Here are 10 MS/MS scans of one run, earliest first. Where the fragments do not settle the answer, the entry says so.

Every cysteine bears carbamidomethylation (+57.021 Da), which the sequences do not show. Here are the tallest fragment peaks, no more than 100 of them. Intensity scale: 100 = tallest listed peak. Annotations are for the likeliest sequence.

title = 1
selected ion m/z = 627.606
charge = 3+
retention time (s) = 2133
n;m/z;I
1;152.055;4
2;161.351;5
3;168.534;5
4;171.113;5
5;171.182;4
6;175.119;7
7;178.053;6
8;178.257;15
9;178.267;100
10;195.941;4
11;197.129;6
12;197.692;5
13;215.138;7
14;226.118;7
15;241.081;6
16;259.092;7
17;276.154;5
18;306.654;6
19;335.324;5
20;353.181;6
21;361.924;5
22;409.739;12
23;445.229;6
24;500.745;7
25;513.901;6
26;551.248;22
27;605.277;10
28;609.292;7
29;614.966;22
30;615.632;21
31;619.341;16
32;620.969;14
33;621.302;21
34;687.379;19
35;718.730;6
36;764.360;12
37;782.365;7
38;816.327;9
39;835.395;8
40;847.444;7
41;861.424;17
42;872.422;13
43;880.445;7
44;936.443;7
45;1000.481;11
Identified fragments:
276.154,y2
551.248,y5
764.360,y7
835.395,y8
936.443,y9
171.113,b2
816.327,b7
Top hit: AVEEEEEETANVGMSEK
Confidence: 90%

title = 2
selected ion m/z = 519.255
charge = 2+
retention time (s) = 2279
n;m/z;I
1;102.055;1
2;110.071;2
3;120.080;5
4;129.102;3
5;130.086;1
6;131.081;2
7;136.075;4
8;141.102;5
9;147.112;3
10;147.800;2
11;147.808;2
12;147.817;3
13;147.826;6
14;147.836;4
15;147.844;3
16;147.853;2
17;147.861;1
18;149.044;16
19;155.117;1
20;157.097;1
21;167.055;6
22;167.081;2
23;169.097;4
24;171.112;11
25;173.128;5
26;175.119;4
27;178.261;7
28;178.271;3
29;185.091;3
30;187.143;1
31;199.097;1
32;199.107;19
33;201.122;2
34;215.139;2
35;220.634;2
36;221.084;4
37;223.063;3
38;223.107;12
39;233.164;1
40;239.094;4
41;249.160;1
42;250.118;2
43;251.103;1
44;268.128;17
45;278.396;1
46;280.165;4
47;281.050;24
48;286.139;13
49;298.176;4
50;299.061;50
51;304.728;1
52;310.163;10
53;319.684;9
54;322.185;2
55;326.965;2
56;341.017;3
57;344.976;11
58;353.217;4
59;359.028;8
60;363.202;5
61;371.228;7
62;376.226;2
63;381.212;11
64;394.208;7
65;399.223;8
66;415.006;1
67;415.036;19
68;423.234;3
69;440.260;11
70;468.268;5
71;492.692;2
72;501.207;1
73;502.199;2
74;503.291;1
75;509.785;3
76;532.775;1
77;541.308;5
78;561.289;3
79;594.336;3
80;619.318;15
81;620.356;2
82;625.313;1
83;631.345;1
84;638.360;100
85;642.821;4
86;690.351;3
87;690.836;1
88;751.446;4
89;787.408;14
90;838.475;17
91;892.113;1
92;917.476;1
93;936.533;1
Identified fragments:
175.119,y1
322.185,y2
619.318,y5
310.163,y5++
690.351,y6
787.408,y7
394.208,y7++
251.103,b2
223.107,a2
102.055,Imm-E
120.080,Imm-F
136.075,Imm-Y
Top hit: SYPAPAEFR
Confidence: 90%
Likely interfering peptide: TPSLPTPPAR [z=2] - b2 199.107, b3 286.139, b4 399.223, y4 440.260, y5 541.308, y6 638.360, y7 751.446, y8 838.475

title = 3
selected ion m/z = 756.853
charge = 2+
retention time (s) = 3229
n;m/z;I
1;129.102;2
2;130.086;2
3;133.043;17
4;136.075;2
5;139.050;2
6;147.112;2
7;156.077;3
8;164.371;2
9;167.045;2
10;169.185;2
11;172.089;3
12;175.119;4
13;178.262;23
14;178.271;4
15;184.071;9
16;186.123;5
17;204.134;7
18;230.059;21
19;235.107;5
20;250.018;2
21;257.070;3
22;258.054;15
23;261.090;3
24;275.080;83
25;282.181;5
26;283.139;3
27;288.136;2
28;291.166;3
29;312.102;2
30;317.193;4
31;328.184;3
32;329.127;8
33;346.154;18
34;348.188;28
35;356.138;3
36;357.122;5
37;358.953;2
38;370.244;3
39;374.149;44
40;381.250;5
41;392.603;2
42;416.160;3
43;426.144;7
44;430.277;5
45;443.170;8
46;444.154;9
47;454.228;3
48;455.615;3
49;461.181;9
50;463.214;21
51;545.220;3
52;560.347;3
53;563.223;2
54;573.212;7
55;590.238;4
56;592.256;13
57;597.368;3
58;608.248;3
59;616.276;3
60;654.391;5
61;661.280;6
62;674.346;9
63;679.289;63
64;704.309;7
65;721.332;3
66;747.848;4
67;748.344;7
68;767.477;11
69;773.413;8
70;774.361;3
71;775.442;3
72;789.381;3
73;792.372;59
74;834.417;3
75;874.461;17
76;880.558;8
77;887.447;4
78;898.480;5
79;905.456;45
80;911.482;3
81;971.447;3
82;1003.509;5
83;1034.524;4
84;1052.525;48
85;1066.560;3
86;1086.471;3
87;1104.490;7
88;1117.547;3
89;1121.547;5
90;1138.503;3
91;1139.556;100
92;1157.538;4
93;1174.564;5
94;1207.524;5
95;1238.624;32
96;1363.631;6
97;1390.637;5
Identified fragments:
147.112,y1
204.134,y2
291.166,y3
348.188,y4
463.214,y5
592.256,y6
679.289,y7
792.372,y8
905.456,y9
1052.525,y10
1139.556,y11
1238.624,y12
275.080,b2
374.149,b3
461.181,b4
608.248,b5
721.332,b6
834.417,b7
129.102,y1-H2O
130.086,y1-NH3
186.123,y2-H2O
661.280,y7-H2O
774.361,y8-H2O
887.447,y9-H2O
1121.547,y11-H2O
257.070,b2-H2O
258.054,b2-NH3
356.138,b3-H2O
357.122,b3-NH3
443.170,b4-H2O
444.154,b4-NH3
590.238,b5-H2O
704.309,b6-NH3
133.043,a1
346.154,a3
747.848,p-H2O++
748.344,p-NH3++
235.107,SF internal
Top hit: CNVSFLLSEDGSGK
Confidence: 99%

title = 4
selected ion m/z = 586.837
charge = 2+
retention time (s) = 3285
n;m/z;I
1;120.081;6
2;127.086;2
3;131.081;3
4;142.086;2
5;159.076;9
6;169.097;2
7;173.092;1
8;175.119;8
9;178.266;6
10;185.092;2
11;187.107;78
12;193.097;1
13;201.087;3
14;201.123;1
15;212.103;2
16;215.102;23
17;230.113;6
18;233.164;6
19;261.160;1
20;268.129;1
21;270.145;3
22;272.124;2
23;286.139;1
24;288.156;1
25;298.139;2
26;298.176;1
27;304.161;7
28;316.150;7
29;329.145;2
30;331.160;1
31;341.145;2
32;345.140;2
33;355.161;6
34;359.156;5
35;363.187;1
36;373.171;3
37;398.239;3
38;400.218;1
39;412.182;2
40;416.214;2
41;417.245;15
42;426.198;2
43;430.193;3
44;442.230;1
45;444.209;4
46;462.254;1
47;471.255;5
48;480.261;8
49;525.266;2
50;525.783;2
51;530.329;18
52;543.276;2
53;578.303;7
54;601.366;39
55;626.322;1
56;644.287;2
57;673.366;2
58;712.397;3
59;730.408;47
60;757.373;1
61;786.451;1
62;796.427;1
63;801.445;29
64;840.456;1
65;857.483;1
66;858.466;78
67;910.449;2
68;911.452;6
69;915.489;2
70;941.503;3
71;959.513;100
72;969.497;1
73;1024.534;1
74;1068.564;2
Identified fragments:
398.239,y4
673.366,y6
786.451,y7
857.483,y8
187.107,y2-NH3
840.456,y8-NH3
185.092,b2-H2O
298.176,b3-H2O
120.081,Imm-F
Top hit: TTLAIFQPPGK
Confidence: 65%
Other possibilities: anything else, probability 35%
Likely interfering peptide: DVTGAEALLER [z=2] - y1 175.119, b2 215.102, y2 304.161, b3 316.150, b4 373.171, y3 417.245, b5 444.209, y4 530.329, y5 601.366, b7 644.287, y6 730.408, b8 757.373, y7 801.445, y8 858.466, y9 959.513

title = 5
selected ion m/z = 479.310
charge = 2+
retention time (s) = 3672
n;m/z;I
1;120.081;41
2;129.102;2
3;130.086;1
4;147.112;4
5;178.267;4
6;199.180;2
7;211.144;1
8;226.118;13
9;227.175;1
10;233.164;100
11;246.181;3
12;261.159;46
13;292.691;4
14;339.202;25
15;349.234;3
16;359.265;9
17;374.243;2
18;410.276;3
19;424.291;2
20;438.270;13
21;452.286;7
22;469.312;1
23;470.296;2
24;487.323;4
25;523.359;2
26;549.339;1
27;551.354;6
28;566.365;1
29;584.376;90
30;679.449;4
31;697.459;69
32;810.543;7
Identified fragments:
147.112,y1
246.181,y2
359.265,y3
487.323,y4
584.376,y5
292.691,y5++
697.459,y6
349.234,y6++
810.543,y7
261.159,b2
374.243,b3
129.102,y1-H2O
130.086,y1-NH3
469.312,y4-H2O
233.164,a2
199.180,II-CO internal
211.144,IP internal
226.118,PQ internal
227.175,II internal
339.202,IPQ internal
438.270,PQIV internal
452.286,IIPQ internal
120.081,Imm-F
Top hit: FIIPQIVK
Confidence: 99%

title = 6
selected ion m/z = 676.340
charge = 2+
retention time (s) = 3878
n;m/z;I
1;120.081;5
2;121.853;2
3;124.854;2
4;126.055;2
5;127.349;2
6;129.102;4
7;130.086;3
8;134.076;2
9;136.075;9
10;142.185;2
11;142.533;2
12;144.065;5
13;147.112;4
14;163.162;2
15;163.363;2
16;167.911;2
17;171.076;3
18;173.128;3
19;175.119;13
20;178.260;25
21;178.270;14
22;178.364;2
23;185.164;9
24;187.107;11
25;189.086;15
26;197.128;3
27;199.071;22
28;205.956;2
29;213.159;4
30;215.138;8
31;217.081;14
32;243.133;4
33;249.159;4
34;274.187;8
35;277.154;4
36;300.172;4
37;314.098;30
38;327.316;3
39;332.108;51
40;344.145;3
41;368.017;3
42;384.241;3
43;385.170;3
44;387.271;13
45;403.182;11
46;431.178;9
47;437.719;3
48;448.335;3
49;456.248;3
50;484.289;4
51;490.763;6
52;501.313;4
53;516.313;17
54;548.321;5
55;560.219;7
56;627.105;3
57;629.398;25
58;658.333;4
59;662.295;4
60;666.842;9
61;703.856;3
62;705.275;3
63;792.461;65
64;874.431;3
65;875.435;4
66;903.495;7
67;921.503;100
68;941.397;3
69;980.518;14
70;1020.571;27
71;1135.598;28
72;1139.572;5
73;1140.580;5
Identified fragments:
175.119,y1
274.187,y2
387.271,y3
516.313,y4
629.398,y5
792.461,y6
921.503,y7
1020.571,y8
1135.598,y9
217.081,b2
332.108,b3
431.178,b4
560.219,b5
903.495,y7-H2O
199.071,b2-H2O
314.098,b3-H2O
705.275,b6-H2O
189.086,a2
403.182,a4
185.164,IV-CO internal
213.159,IV internal
215.138,LE-CO internal
243.133,LE internal
249.159,YL-CO internal
277.154,YL internal
344.145,DVE internal
136.075,Imm-Y
Top hit: DTDVEYLEIVR
Confidence: 99%

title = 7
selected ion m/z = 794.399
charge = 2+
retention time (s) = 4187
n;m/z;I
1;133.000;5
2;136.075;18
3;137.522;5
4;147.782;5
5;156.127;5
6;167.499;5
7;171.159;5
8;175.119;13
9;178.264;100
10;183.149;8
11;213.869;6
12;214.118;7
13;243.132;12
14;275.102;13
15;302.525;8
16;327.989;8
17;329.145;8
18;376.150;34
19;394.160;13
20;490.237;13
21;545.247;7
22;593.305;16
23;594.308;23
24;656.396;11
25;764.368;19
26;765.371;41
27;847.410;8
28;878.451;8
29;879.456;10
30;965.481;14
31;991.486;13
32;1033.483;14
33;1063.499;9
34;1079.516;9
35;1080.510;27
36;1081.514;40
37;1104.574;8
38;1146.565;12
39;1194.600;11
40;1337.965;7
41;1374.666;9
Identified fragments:
175.119,y1
847.410,y7
1033.483,y8
1146.565,y9
1374.666,y11
214.118,b2
329.145,b3
Top hit: NVDILWQAAEICR
Confidence: 90%

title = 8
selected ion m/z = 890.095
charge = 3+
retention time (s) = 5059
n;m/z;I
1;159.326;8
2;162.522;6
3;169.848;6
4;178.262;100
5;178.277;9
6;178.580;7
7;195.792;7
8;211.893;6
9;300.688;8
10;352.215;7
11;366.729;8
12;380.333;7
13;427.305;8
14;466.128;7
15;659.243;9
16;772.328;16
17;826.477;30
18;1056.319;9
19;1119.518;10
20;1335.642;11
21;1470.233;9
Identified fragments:
826.477,y8
1335.642,y12
659.243,b6
772.328,b7
1119.518,b10
Top hit: HGGEDYIFSLLTGYCEPPTGVSLR
Confidence: 60%
Other possibilities: anything else, probability 40%

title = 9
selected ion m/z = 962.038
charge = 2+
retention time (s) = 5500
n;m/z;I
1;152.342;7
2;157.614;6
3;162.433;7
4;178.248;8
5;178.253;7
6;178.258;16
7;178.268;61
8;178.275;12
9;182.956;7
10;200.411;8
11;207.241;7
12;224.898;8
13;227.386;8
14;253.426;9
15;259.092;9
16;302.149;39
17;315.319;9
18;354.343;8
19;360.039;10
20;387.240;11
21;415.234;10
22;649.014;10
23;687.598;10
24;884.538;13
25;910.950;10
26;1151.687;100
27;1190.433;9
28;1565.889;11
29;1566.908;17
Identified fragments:
884.538,y8
1151.687,y11
1565.889,y15
259.092,b2
302.149,PGF internal
415.234,PGFI internal
Top hit: EEVPGFIPGLAILQIGNR
Confidence: 60%
Other possibilities: anything else, probability 40%

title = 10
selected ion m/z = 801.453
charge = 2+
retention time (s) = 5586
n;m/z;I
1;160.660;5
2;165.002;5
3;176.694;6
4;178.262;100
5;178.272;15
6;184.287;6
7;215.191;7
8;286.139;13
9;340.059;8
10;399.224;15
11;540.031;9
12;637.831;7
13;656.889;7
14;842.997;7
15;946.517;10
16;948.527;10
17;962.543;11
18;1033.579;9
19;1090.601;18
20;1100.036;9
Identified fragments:
962.543,y9
1033.579,y10
1090.601,y11
286.139,b3
399.224,b4
Top hit: [Acetyl]-SVGIIGAGQLAYALAR
Confidence: 90%

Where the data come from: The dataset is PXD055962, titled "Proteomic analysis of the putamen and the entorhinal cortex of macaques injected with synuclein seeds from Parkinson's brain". Enzyme: trypsin. Peptides were fragmented with HCD and the spectra were recorded on Orbitrap Fusion Lumos.